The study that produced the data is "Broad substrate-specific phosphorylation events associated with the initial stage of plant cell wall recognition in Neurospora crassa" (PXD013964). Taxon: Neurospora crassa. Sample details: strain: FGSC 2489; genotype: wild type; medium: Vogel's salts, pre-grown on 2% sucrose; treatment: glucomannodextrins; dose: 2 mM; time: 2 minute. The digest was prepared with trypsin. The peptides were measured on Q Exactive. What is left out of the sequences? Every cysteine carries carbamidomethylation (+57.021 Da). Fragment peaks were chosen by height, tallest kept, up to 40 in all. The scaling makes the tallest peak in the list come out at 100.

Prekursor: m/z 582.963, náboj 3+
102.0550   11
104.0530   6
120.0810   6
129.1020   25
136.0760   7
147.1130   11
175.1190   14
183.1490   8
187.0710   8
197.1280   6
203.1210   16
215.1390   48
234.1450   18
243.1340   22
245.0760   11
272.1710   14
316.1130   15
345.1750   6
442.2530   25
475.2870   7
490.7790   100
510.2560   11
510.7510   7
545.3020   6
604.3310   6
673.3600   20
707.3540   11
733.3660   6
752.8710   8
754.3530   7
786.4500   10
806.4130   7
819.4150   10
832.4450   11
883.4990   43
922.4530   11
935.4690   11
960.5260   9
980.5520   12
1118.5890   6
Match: LEADEASAKVEELQSK
Reliability: confident, 99%
Close rivals: none
Modifications: none
Elemental formula: C73H123N19O30
Calculated monoisotopic mass: 1745.8683 Da
Bonds covered: 9 of 15
Protein: Tropomyosin (tpm, V5ILA3)
Residues: 13-28
Residues the ladder does not order: L1-E2, A3-A6, S7-A8, L13-Q14
Peak assignments:
147.1130 → y1
234.1450 → y2
475.2870 → y4
604.3310 → y5
733.3660 → y6
832.4450 → y7
960.5260 → y8
1118.5890 → y10
752.8710 → y14^2+
243.1340 → b2
129.1020 → y1-18
345.1750 → y3-17
215.1390 → a2
316.1130 → internal EAD
102.0550 → imm(E)